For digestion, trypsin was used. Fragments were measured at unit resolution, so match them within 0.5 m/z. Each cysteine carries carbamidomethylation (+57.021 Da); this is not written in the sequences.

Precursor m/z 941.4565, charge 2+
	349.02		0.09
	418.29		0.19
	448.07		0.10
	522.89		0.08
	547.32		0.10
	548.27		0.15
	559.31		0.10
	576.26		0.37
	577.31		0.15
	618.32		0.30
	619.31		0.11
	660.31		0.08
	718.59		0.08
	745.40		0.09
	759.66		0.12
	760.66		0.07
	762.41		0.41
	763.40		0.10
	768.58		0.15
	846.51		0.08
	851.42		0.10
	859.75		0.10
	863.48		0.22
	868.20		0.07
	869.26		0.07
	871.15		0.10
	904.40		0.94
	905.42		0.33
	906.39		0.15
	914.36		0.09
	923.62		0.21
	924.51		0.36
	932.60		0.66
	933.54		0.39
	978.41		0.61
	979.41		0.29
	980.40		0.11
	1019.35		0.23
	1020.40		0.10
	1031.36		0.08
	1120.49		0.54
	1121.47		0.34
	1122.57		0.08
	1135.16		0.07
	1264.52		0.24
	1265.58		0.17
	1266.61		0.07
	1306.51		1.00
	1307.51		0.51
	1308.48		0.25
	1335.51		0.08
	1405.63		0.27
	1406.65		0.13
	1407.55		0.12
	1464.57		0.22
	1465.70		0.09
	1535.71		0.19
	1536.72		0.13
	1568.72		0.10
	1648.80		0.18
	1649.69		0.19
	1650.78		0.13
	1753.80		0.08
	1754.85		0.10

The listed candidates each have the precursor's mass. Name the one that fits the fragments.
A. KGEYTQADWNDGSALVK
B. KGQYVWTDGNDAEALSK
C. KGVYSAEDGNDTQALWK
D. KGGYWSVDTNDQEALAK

Candidate B: KGQYVWTDGNDAEALSK.

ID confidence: almost certain, 99%
Peak assignments: [(418.29, "y4"), (547.32, "y5"), (548.27, "a5"), (559.31, "b5-NH3"), (576.26, "b5"), (577.31, "b5 M+1"), (618.32, "y6"), (619.31, "y6 M+1"), (745.40, "b6-NH3"), (762.41, "b6"), (763.40, "b6 M+1"), (846.51, "b7-NH3"), (863.48, "b7"), (904.40, "y9"), (905.42, "y9 M+1"), (932.60, "precursor-H2O^2+"), (978.41, "b8"), (979.41, "b8 M+1"), (1019.35, "y10"), (1020.40, "y10 M+1"), (1120.49, "y11"), (1121.47, "y11 M+1"), (1264.52, "b11"), (1265.58, "b11 M+1"), (1306.51, "y12"), (1307.51, "y12 M+1"), (1335.51, "b12"), (1405.63, "y13"), (1406.65, "y13 M+1"), (1464.57, "b13"), (1465.70, "b13 M+1"), (1535.71, "b14"), (1536.72, "b14 M+1"), (1568.72, "y14"), (1648.80, "b15"), (1649.69, "b15 M+1"), (1753.80, "y16"), (1754.85, "y16 M+1")]